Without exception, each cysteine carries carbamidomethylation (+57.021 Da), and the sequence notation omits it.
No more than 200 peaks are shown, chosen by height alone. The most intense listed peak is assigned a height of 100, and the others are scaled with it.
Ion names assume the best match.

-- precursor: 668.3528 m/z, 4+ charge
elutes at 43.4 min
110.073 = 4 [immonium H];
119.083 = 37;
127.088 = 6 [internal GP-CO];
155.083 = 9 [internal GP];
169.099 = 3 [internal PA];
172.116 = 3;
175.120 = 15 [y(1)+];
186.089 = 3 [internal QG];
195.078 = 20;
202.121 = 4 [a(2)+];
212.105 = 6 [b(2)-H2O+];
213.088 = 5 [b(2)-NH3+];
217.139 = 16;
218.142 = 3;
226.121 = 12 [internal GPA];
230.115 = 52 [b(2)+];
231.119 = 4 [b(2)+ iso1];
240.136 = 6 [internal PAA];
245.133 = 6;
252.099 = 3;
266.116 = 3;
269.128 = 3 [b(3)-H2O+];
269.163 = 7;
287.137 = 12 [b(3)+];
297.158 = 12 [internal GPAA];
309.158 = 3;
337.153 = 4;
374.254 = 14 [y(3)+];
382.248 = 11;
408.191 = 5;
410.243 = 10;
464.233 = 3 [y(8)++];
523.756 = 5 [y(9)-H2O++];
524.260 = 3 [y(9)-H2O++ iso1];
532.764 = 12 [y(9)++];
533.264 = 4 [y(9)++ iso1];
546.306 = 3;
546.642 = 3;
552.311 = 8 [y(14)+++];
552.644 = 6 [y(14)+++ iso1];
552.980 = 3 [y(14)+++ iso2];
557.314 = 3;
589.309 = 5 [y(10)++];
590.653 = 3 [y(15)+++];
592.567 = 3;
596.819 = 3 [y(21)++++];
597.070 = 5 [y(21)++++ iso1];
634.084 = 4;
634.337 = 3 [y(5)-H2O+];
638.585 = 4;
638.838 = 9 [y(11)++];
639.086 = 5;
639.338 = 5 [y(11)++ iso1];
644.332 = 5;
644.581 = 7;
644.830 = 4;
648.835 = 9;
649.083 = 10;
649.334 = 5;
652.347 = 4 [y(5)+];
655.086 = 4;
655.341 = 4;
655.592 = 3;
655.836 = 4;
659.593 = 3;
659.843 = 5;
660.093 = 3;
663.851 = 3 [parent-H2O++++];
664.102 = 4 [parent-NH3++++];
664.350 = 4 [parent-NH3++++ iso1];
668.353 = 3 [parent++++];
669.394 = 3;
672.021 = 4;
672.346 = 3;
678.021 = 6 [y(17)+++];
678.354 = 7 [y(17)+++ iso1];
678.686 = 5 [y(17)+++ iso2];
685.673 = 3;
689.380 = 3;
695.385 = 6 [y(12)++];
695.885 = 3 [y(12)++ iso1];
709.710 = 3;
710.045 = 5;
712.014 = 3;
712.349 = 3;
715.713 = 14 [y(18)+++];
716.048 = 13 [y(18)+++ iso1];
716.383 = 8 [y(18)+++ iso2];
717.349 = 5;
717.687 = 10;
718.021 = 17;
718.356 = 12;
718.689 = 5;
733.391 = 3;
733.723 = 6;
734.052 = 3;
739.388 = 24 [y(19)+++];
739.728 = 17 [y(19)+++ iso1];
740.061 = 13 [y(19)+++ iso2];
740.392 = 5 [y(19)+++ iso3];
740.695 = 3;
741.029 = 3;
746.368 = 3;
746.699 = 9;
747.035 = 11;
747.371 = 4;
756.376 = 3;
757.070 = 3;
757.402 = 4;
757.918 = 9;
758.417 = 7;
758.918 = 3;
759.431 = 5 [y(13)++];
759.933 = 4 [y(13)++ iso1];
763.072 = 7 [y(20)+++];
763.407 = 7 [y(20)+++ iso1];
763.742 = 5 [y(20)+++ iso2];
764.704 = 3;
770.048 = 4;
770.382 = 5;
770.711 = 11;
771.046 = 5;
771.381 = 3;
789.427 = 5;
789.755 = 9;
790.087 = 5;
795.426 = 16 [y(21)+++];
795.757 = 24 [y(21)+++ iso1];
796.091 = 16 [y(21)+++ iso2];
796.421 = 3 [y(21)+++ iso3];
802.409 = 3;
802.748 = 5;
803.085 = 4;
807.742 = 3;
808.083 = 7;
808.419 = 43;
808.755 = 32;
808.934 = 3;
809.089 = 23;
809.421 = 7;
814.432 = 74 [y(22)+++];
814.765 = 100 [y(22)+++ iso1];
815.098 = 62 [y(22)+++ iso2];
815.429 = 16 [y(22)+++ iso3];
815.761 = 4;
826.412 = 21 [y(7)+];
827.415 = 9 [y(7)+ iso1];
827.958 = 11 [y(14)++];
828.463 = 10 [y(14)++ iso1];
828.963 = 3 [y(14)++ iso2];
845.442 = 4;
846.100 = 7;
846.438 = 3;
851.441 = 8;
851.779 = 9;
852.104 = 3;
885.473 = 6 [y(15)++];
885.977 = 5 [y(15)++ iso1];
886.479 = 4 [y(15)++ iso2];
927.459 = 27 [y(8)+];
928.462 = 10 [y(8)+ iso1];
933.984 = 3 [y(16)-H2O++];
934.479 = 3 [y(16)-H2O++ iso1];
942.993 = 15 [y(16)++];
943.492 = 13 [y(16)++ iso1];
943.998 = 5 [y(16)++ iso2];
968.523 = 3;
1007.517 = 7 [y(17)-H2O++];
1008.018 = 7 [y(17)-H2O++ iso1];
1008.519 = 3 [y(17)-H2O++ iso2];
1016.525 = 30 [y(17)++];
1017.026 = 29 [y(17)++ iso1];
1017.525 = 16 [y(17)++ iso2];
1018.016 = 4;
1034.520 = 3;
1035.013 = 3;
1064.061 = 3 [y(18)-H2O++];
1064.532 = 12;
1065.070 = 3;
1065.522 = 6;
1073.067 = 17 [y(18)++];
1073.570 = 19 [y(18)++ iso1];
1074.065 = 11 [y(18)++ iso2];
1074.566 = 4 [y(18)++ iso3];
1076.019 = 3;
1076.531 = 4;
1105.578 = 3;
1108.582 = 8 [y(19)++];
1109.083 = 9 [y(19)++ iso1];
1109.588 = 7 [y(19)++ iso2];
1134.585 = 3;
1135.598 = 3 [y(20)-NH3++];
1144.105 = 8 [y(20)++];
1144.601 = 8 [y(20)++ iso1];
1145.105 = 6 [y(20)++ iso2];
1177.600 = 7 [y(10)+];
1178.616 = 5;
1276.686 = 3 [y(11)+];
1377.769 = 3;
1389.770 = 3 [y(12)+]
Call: TQGPAALFDDHKLVLHTSSYDAKR, 99%
Monoisotopic mass: 2669.3562 Da; Cleavages seen: 19 of 23; Neutral mass: 2669.382 Da; Residues whose order the peaks leave open: T1-Q2, Y20-D21, A22-K23

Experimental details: organism=Homo sapiens. Proteins were cut into peptides with trypsin. Fragmentation used: HCD.